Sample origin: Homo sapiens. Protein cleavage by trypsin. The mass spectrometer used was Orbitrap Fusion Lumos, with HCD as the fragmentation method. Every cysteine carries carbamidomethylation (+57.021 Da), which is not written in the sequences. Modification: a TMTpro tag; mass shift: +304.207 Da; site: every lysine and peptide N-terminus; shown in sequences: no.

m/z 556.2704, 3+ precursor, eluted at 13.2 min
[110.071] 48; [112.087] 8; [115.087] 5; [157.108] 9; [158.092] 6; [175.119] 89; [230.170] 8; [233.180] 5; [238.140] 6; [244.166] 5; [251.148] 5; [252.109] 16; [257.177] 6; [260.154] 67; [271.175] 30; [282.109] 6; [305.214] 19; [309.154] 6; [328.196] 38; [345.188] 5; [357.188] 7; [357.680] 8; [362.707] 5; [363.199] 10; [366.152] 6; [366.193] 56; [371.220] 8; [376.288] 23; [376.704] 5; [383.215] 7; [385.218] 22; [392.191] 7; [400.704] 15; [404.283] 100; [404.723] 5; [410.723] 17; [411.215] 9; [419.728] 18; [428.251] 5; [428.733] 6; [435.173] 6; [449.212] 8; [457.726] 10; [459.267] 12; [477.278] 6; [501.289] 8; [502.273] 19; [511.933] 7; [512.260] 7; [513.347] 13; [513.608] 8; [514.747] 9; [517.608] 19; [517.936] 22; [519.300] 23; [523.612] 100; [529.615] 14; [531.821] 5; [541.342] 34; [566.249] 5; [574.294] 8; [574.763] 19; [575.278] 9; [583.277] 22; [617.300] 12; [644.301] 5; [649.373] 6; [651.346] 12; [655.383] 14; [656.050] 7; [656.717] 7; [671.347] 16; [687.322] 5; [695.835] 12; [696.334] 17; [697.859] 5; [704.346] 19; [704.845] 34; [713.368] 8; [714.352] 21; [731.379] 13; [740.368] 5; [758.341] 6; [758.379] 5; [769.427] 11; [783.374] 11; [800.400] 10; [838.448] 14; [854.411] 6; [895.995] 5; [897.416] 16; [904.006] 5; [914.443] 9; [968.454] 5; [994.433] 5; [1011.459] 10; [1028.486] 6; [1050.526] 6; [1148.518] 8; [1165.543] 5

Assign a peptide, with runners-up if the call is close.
{"VHNNS[Phospho]PDTSRR": "99%"}

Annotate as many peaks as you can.
110.071 H immonium, 112.087 R-17 immonium, 157.108 y1-18, 158.092 y1-17, 175.119 y1, 251.148 y4-18^2, 252.109 internal-HN, 260.154 y4^2, 271.175 b2^2, 305.214 tag ion, 309.154 y5-17^2, 328.196 b3^2, 345.188 internal-TSR, 357.188 y6-18^2, 357.680 y6-17^2, 366.152 internal-HNN, 366.193 y6^2, 376.288 a1, 376.704 b4-17^2, 385.218 b4^2, 400.704 y7-98^2, 404.283 b1, 419.728 b5-98^2, 457.726 y8-98^2, 501.289 y4-18, 502.273 y4-17, 513.347 a2, 514.747 y9-98^2, 519.300 y4, 523.612 parent-98^3, 541.342 b2, 566.249 b7-17^2, 583.277 y10-98^2, 617.300 y5-17, 655.383 b3, 697.859 b10-98^2, 713.368 y6-18, 714.352 y6-17, 731.379 y6, 769.427 b4, 800.400 y7-98, 838.448 b5-98, 914.443 y8-98, 1028.486 y9-98, 1050.526 b7-98, 1165.543 y10-98

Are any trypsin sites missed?
Cleavage was missed after R10, for a total of 1.

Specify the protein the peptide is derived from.
BUD13 homolog (BUD13, Q9BRD0), residues 244 to 254.

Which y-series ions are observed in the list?
y1, y4 and y6.

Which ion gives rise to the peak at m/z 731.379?
At m/z 731.379 the ion is y6, which denotes the last 6 residues (PDTSRR), charge 1+.